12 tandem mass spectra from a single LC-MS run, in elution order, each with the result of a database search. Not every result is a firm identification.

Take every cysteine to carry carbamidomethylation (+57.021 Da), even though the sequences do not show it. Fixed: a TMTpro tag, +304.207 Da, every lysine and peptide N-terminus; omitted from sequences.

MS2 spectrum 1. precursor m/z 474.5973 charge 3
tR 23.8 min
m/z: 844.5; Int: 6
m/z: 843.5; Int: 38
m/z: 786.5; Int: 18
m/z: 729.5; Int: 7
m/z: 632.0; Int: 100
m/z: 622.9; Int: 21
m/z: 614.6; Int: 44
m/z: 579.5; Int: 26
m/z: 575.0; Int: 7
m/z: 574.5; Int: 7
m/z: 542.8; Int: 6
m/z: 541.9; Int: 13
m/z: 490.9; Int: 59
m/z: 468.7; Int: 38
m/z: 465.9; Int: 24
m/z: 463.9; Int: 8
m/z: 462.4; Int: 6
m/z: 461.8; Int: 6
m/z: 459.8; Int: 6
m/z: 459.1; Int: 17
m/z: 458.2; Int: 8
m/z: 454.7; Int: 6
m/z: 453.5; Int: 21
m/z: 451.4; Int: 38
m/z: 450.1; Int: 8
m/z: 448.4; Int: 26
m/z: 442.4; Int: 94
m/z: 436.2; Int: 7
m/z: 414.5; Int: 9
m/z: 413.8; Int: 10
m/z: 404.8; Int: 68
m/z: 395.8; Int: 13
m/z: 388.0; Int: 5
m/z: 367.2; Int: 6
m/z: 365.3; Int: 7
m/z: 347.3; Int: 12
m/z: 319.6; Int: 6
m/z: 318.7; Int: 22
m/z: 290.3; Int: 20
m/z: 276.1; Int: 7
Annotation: b1 = 442.4, b5^2+ = 404.8, y6^2+ = 490.9, y2 = 614.6, y5 = 843.5, precursor-H2O^3+ = 468.7, y1 = 451.4, b2 = 579.5, b3^2+ or b6-H2O^3+ = 318.7, b2^2+ = 290.3, y4 = 786.5, b5-H2O^2+ = 395.8, b4^2+ = 347.3, y3^2+ = 365.3, y3 = 729.5, y5 isotope = 844.5
Shortlist:
#1 HHGGDYK | firm
Mods: only the fixed ones
Order not fixed by the main ion series: none

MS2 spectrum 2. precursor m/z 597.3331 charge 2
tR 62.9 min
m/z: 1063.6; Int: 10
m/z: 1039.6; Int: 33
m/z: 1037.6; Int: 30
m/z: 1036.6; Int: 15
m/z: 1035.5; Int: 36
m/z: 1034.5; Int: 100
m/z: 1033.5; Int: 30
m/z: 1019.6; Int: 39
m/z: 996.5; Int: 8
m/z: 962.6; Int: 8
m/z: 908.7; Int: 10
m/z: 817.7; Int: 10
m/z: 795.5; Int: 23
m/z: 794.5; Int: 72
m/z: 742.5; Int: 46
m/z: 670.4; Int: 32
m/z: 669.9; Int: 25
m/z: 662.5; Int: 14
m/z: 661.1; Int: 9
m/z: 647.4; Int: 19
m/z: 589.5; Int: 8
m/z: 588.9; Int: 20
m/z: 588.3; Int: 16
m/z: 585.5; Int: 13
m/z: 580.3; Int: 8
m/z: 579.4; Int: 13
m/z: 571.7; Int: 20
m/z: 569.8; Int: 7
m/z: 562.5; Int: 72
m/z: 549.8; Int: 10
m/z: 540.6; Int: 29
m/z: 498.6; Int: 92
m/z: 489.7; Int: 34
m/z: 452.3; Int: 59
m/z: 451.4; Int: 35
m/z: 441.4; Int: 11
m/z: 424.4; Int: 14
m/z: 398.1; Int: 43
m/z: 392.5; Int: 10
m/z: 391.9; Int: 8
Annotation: b1 = 452.3, y7 = 742.5, b7 = 1019.6, precursor-H2O^2+ = 588.3, b3 = 662.5, a1 = 424.4
Shortlist:
#1 FPIANGDR | tentative

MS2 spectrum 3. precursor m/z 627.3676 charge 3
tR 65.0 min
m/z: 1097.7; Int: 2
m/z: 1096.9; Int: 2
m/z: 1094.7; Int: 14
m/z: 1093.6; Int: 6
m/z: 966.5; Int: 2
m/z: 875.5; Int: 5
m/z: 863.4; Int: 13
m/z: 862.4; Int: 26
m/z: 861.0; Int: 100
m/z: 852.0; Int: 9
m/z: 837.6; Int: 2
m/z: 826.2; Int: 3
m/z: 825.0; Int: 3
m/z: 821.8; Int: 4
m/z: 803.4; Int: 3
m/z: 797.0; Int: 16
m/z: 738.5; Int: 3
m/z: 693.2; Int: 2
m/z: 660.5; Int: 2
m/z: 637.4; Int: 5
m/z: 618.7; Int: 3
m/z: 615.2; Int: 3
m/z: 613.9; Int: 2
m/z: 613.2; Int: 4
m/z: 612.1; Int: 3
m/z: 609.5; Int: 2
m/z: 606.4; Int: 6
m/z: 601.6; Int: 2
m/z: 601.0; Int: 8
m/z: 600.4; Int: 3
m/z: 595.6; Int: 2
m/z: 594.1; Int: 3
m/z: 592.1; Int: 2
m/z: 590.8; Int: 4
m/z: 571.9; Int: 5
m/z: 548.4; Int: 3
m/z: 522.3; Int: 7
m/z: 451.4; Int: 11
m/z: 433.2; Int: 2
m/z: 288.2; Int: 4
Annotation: y1 = 451.4, b6^2+ = 522.3, b7^2+ = 571.9, y2 = 637.4, y3 = 738.5, y6^2+ = 548.4, y5 = 966.5, y4 = 837.6
Shortlist:
#1 LRPNEEVTWK | good
Mods: only the fixed ones
Order not fixed by the main ion series: L1-N4

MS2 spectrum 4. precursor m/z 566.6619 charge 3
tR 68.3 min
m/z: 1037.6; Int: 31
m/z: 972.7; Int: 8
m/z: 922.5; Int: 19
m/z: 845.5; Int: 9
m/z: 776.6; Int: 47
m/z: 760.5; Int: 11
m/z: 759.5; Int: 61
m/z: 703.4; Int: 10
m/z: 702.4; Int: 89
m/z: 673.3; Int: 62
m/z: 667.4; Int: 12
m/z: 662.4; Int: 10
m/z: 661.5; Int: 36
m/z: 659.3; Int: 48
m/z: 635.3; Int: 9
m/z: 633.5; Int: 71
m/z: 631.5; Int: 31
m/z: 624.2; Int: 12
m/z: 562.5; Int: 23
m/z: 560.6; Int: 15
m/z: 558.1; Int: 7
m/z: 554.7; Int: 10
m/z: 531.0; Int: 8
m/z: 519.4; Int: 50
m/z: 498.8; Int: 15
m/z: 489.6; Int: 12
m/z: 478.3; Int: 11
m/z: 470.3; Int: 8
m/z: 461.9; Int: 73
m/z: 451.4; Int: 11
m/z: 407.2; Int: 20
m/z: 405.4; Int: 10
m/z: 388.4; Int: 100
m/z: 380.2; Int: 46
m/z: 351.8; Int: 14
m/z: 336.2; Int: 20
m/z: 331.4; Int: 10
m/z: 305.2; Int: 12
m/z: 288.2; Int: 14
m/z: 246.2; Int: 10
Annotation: b5 = 702.4, b7^2+ = 461.9, b6 = 759.5, b8^2+ = 519.4, y4 = 776.6, b6^2+ = 380.2, y3 = 661.5, b8 = 1037.6, b4 = 631.5, y2 = 562.5, b7 = 922.5, y6^2+ = 498.8, b5^2+ = 351.8, b2 = 489.6, b6 isotope = 760.5, y1 = 451.4, b5 isotope = 703.4, y3 isotope = 662.4, y3^2+ = 331.4, y5^2+ = 470.3
Shortlist:
#1 ALAAAGYDVE(-h2o)K | good
Mods: dehydration on E10
Order not fixed by the main ion series: A1-L2

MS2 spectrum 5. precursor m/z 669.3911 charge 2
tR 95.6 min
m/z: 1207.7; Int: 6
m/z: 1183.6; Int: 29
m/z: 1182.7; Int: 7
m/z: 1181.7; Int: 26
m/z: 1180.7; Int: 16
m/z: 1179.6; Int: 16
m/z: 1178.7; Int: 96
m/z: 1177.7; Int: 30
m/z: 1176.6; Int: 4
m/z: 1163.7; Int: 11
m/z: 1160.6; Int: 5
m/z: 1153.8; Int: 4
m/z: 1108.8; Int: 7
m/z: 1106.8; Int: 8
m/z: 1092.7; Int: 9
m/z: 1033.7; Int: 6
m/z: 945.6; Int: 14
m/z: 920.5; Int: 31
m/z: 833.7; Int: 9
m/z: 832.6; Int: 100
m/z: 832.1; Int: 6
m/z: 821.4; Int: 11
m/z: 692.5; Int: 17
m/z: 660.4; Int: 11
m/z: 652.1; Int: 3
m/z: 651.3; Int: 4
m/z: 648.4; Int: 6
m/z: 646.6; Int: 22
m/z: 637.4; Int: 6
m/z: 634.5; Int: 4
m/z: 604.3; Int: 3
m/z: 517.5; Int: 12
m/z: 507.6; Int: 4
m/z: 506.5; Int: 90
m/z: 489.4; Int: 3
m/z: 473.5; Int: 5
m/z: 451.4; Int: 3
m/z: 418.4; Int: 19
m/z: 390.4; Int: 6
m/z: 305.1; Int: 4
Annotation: b5 = 832.6, y4 = 506.5, y8 = 920.5, b3 = 646.6, b1 = 418.4, y6 = 692.5, b6 = 945.6, b2 = 517.5, b8 = 1163.7, y7 = 821.4, precursor-H2O^2+ = 660.4, b7 = 1092.7, b5 isotope = 833.7, a1 = 390.4, y4 isotope = 507.6, y5-NH3 = 604.3
Shortlist:
#1 LVEADLFAR | firm
Mods: only the fixed ones
Order not fixed by the main ion series: A4-D5

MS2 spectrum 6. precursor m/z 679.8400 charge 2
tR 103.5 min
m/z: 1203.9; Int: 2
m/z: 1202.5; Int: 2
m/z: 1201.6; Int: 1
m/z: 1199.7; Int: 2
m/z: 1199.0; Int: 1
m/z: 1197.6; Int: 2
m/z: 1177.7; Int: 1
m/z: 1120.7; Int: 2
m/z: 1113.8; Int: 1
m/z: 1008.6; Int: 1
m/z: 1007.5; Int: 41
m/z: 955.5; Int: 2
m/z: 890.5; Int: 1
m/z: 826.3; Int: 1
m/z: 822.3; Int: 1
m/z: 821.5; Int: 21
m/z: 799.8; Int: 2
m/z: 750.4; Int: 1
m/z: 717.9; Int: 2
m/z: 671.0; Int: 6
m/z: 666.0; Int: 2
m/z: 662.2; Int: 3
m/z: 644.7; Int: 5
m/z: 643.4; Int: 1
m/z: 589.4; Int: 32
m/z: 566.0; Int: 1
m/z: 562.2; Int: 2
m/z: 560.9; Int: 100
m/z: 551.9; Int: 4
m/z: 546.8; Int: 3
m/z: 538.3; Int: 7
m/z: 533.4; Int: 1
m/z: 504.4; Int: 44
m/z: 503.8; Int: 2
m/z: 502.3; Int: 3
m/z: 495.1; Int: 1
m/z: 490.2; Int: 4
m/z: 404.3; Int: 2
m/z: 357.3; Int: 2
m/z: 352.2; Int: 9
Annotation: b6 = 1007.5, b5 = 821.5, y3 = 352.2, y4 = 538.3, precursor-H2O^2+ = 671.0, b6 isotope = 1008.6, b8 = 1177.7, b4 = 750.4
Shortlist:
#1 VECGAWIGY | firm
Mods: only the fixed ones
Order not fixed by the main ion series: V1-G4, I7-G8

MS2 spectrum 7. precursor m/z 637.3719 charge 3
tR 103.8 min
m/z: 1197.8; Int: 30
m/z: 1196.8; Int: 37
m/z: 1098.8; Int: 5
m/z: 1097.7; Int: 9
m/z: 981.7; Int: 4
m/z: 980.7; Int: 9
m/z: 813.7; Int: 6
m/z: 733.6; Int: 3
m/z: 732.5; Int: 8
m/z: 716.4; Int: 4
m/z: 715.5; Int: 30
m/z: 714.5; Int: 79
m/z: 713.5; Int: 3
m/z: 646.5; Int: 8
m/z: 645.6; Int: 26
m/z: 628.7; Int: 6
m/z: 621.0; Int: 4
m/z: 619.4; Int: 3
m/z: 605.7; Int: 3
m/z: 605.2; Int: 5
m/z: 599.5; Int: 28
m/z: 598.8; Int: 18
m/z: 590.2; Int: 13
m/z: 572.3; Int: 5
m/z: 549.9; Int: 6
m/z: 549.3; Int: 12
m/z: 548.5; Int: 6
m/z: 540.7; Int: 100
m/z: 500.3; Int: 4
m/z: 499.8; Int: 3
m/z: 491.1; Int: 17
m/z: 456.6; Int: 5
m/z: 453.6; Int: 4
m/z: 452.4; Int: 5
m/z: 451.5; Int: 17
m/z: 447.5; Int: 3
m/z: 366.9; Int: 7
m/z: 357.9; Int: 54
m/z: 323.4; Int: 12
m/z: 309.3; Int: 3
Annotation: b7-H2O^2+ = 540.7, y4 = 714.5, y4^2+ = 357.9, b8 = 1196.8, y4 isotope = 715.5, b8 isotope = 1197.8, b3-H2O = 645.6, b8^2+ = 598.8, b6-H2O^2+ = 491.1, y1 = 451.5, b8-H2O^2+ = 590.2, b7^2+ or b2 = 549.3, b7 = 1097.7, b6-H2O = 980.7, y2 = 548.5, y5 = 813.7, b7 isotope = 1098.8, y1 isotope = 452.4, y3^2+ = 309.3, b6^2+ = 499.8
Shortlist:
#1 IMNTFSVVPS(-h2o)PK | good
Mods: dehydration on S10
Order not fixed by the main ion series: I1-S6

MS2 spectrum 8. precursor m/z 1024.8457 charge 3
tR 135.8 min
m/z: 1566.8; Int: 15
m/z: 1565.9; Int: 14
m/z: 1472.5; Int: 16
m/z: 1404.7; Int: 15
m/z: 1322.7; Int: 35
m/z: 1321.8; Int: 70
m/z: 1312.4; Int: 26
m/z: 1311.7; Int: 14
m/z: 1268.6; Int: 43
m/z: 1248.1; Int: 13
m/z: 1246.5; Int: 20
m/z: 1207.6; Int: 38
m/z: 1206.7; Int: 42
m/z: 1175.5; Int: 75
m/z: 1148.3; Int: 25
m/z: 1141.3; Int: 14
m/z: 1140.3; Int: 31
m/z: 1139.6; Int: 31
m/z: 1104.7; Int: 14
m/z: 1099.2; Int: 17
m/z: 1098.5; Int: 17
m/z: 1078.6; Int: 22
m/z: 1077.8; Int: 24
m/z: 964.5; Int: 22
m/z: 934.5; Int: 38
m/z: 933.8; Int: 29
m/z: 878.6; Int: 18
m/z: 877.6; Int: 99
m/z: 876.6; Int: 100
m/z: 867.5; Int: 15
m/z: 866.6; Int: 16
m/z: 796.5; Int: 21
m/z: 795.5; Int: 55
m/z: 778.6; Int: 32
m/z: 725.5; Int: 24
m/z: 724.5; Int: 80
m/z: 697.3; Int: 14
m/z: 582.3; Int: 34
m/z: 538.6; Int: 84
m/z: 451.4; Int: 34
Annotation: y12^2+ = 876.6, y2 = 538.6, y3 = 724.5, b18^2+ = 1175.5, b9 = 1321.8, y4 = 795.5, b8 = 1206.7, b8 isotope = 1207.6, b9 isotope = 1322.7, b2 = 582.3, y1 = 451.4, b4 = 778.6, b17^2+ = 1139.6, y13^2+ = 933.8, y17^2+ = 1148.3, b7 = 1077.8, y3 isotope = 725.5, b6 = 964.5, y4 isotope = 796.5, y19^2+ = 1246.5, y16^2+ = 1098.5, y5 = 866.6, b11 isotope = 1566.8, b20^2+ = 1311.7, b11 = 1565.9
Shortlist:
#1 NYPVVSIEDPFDQD(-h2o)DWAAWSK | speculative
#2 NYPVVSIEDPFDQDD(-h2o)WAAWSK | speculative
#3 NYPVVSIEDPFD(-h2o)QDDWAAWSK | speculative
The site of the modification is ambiguous.

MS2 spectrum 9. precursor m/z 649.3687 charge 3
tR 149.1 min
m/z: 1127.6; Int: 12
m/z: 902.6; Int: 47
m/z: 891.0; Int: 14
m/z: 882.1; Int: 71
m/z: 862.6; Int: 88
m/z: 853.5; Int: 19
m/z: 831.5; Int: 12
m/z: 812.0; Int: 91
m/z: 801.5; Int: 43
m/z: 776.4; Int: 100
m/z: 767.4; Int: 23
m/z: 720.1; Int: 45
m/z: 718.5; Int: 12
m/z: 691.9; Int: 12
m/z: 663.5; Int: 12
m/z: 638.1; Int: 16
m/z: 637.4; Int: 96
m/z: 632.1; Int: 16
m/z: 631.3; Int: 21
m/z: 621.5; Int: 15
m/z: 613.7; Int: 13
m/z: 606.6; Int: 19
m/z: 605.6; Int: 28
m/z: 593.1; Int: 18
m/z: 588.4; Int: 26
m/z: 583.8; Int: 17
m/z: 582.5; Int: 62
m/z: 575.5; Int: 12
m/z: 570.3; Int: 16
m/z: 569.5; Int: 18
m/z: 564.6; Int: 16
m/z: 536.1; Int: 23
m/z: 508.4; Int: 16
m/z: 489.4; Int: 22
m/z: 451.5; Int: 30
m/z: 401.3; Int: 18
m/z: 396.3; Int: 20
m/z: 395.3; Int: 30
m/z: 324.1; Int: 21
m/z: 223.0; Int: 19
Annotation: b12^2+ = 776.4, b13^2+ = 812.0, b14^2+ = 862.6, b15-H2O^2+ = 882.1, b11^2+ = 720.1, b5 = 801.5, y4 = 395.3, b12-H2O^2+ = 767.4, b2 = 489.4, y3 = 324.1, y2 = 223.0, b14-H2O^2+ = 853.5, y5 = 508.4, y6 = 621.5, b15^2+ = 891.0, b10^2+ = 663.5
Shortlist:
#1 IAPNTPQLADLIATGF | good
Mods: only the fixed ones
Order not fixed by the main ion series: I1-A2, P3-T5, P6-D10

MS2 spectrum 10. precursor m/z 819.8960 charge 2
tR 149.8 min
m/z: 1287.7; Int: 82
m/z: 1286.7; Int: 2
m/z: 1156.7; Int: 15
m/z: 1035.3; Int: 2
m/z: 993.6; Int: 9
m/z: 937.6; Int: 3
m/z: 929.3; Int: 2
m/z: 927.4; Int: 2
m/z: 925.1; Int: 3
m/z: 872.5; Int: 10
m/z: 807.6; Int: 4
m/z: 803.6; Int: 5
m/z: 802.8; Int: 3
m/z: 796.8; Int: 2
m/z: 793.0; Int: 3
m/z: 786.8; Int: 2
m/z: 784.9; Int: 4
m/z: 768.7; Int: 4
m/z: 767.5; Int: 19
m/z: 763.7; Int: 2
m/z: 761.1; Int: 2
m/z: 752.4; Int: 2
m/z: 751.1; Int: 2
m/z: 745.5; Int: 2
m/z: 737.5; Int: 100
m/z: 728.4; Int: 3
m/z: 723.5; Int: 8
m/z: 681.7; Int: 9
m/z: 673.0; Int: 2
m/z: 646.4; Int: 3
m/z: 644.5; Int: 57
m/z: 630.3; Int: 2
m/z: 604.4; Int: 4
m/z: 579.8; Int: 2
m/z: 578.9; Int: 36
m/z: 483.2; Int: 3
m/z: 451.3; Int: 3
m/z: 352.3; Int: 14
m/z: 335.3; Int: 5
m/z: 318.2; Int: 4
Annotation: b8 = 1287.7, b4 = 767.5, b7 = 1156.7, y2 = 352.3, y6 = 872.5, b6 = 993.6, b3 = 604.4, b4 isotope = 768.7, y3 = 483.2, y4 = 646.4
Shortlist:
#1 LADYPEYMWF | firm
Mods: only the fixed ones
Order not fixed by the main ion series: L1-D3, P5-E6, W9-F10

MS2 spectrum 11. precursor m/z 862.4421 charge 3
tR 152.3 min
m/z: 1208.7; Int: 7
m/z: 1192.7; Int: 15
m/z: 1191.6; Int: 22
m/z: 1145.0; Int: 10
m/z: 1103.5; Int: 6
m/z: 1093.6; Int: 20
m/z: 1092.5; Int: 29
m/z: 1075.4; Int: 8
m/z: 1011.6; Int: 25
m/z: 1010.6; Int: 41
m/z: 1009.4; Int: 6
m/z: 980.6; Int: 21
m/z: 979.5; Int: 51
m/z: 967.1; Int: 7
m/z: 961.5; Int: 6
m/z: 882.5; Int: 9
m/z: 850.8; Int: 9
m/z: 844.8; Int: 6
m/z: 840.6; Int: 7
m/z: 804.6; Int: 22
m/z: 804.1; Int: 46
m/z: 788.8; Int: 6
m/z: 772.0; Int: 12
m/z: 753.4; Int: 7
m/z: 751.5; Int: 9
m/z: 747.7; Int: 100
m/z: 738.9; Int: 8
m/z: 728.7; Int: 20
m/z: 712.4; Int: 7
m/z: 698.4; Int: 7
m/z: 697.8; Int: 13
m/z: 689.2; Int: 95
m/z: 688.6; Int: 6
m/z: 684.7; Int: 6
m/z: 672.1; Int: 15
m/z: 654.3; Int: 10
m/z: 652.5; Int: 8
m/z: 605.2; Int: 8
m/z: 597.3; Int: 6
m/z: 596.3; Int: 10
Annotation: b10^2+ = 747.7, y9 = 979.5, b11^2+ = 804.1, b6 = 1010.6, y10 = 1092.5, b6 isotope = 1011.6, y11 = 1191.6, y9 isotope = 980.6, y10 isotope = 1093.6, y11 isotope = 1192.7, y6 = 654.3, b5 = 882.5, b3 = 652.5, b8 = 1208.7, b4 = 753.4, y9-H2O = 961.5
Shortlist:
#1 TVFTEQPTWVIDPIDGTTNF | good
Mods: only the fixed ones
Order not fixed by the main ion series: T1-F3, P7-T8, D12-I14, D15-F20

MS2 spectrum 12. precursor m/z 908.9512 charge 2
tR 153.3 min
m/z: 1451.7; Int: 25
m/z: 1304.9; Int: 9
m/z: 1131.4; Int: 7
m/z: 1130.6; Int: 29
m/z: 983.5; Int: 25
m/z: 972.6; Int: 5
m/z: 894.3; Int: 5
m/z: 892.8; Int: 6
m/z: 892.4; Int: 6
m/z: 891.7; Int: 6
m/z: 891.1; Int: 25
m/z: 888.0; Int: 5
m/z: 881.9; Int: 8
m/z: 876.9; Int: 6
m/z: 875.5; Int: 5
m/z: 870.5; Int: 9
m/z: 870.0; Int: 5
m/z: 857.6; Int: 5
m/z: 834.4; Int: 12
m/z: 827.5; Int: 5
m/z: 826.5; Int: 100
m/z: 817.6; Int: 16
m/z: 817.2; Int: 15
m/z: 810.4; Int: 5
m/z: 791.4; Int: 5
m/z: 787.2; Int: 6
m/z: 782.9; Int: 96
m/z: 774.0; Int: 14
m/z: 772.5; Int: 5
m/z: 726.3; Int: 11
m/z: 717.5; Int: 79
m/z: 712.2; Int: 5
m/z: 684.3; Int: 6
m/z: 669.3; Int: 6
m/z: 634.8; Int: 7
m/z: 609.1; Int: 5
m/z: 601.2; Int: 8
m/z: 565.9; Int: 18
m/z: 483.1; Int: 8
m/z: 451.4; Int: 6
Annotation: b7 = 1130.6, b10 = 1451.7, b6 = 983.5, y7 = 834.4, b5 = 870.5, a3 = 684.3, y6-H2O = 669.3, b3 = 712.2
Shortlist:
#1 YDEGTLFSSFLSF | good
Mods: only the fixed ones
Order not fixed by the main ion series: Y1-E3, G4-T5, S8-F10, L11-F13

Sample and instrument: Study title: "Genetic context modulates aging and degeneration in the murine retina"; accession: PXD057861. The sample was taken from Mus musculus. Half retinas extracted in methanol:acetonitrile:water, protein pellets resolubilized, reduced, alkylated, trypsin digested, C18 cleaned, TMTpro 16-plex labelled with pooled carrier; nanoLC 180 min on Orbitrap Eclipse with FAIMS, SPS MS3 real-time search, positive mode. Experimental condition: material: retina; mixed conditions: nine mouse strains at 4, 12 and 18 months, both sexes, plus pooled carrier channel. The digest was prepared with trypsin. MS/MS on Orbitrap Eclipse, fragmentation by CID. MS2 resolution: low (0.5 m/z tolerance).